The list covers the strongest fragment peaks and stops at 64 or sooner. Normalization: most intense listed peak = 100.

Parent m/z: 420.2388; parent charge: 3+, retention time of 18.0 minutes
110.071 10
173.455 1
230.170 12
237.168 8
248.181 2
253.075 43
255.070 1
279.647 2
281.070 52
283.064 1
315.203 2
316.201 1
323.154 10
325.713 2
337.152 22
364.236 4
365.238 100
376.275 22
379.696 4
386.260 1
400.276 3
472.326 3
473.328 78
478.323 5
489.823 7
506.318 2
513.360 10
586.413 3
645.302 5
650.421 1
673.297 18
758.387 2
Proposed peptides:
#1 (tmt)-DQSPEPK(tmt) (prob. 0.85)
Modified residues: a TMT 6/10/11-plex tag on the N-terminus and a TMT 6/10/11-plex tag on K7 | Elemental formula: C49[13C]8H93N11[15N]2O18 | Cleavages seen: 2 of 6 | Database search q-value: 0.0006 | Organism: Homo sapiens | Precursor neutral mass: 1257.695 Da | Residues whose order the peaks leave open: D1-E5
Peaks accounted for: 376.275 -> y1; 473.328 -> y2; 237.168 -> y2++; 230.170 -> tag ion

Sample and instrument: The sample was obtained from Homo sapiens. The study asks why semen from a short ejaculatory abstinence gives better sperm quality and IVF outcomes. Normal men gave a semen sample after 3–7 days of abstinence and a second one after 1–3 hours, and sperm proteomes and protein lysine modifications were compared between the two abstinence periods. Recorded for this sample: material: sperm from semen; clinical group: normal. The peptides result from digestion with trypsin. The measurements used Orbitrap Fusion as the mass spectrometer and HCD for fragmentation.